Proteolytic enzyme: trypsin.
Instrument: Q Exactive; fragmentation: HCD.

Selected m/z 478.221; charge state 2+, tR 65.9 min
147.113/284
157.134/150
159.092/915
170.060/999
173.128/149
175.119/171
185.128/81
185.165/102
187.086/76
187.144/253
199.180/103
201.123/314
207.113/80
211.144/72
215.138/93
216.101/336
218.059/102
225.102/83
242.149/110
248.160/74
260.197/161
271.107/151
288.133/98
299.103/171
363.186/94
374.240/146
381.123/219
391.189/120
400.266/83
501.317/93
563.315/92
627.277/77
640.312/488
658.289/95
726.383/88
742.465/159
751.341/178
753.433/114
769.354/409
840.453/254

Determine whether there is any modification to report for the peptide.
Modifications to report: none.

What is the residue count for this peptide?
A total of 7 residues.

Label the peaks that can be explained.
[(159.092, "imm. W"), (640.312, "y_5"), (769.354, "y_6"), (147.113, "y_1"), (381.123, "int(YCN)"), (751.341, "y_6-H2O"), (260.197, "y_2"), (374.240, "y_3"), (288.133, "a_2")]

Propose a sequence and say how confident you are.
WEYCNLK (confident)